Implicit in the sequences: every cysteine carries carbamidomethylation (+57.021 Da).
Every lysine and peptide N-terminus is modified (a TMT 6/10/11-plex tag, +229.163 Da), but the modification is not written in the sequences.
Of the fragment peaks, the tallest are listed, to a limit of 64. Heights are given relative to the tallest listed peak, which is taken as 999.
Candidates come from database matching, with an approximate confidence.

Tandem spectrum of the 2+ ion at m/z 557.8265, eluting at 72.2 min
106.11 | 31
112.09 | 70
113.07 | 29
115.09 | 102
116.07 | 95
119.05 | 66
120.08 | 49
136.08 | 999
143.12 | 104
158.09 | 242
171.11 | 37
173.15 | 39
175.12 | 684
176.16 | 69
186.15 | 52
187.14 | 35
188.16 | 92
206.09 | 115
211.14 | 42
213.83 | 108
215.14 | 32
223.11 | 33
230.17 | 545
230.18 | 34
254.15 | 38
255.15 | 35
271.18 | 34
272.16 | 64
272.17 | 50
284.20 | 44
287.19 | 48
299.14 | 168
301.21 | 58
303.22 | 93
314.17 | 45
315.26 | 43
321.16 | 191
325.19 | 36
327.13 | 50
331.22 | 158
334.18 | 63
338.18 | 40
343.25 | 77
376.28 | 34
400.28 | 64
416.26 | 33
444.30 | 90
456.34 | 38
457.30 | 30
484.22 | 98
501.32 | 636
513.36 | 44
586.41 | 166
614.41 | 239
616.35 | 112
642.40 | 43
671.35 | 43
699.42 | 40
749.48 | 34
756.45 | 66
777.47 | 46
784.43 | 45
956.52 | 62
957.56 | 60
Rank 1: TLGIYYR, confident
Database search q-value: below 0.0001
Protein's organism: Drosophila melanogaster
Neutral mass: 1113.638 Da
Stretches of unproven order: none
Ion assignments: 112.09 R-NH3 immonium | 136.08 Y immonium | 143.12 internal LG-CO | 158.09 y1-NH3 | 171.11 internal LG | 175.12 y1 | 230.17 whole tag | 284.20 internal LGI | 299.14 internal YY-CO | 303.22 a1 | 321.16 y2-NH3 | 327.13 internal YY | 331.22 b1 | 334.18 internal GIY | 338.18 y2 | 444.30 b2 | 484.22 y3-NH3 | 501.32 b3 | 586.41 a4 | 614.41 b4 | 671.35 y5 | 749.48 a5 | 777.47 b5 | 784.43 y6

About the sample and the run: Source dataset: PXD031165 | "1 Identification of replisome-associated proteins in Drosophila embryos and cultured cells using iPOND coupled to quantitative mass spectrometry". Sampled organism(s): Drosophila melanogaster. The sample: material: whole embryos; time: 3-5 h after egg laying (post-MZT); extract: iPOND streptavidin pull-down of EdU-labelled nascent chromatin; multiplexed conditions: EdU pulse and thymidine chase replicates. The peptides come from proteins digested with trypsin. Note that fragmentation was by HCD.